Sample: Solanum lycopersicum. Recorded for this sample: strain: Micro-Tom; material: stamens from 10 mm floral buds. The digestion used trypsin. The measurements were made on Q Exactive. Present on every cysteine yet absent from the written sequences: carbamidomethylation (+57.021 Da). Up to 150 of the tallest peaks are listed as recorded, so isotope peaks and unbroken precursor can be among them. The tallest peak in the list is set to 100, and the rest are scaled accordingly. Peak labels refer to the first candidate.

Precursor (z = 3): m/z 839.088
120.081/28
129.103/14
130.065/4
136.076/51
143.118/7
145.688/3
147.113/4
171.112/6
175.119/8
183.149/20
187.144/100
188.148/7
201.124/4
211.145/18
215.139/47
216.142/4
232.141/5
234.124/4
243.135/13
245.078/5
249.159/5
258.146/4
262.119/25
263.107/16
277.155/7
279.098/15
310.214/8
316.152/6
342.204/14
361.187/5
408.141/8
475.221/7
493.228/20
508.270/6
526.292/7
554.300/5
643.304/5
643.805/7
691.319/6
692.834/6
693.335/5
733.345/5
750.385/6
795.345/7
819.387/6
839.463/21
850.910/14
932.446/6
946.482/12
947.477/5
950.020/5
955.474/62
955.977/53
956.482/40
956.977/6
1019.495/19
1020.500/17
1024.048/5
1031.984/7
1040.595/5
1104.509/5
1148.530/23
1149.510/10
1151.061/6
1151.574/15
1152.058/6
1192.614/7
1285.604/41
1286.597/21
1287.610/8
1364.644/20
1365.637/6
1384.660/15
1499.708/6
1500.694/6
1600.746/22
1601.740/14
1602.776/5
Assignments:
175.119 y1
232.141 y2
691.319 y6
819.387 y7
932.446 y8
1019.495 y9
1148.530 y10
1285.604 y11
643.304 y11^2+
1384.660 y12
692.834 y12^2+
1499.708 y13
1600.746 y14
955.474 y17^2+
1151.061 y20^2+
215.139 b2
493.228 b4
946.482 y17-18^2+
475.221 b4-18
187.144 a2
143.118 int. AV-28
171.112 int. AV
183.149 int. IP-28
201.124 int. VT
211.145 int. IP
249.159 int. IY-28
277.155 int. IY
279.098 int. YD
310.214 int. PIV
316.152 int. VTD
136.076 imm(Y)
188.148 a2 M+1
216.142 b2 M+1
643.805 y11^2+ M+1
693.335 y12^2+ M+1
955.977 y17^2+ M+1
956.482 y17^2+ M+2
956.977 y17^2+ M+3
1020.500 y9 M+1
1286.597 y11 M+1
1287.610 y11 M+2
1601.740 y14 M+1
Candidate: TIYDIPIVTDVHESIQCEAVGR [99%]
PTMs: only the fixed ones | Elemental formula: C109H175N29O37S | Explained intensity: 70% | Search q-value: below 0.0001 | Source protein: 3-deoxy-8-phosphooctulonate synthase (kdsA, A0A3Q7J1M2) | Residues: 84-105 | Organism: Solanum lycopersicum | Measured neutral mass: 2514.242 Da | Residues the ladder does not order: T1-I2, Y3-D4, P6-V8, C17-V20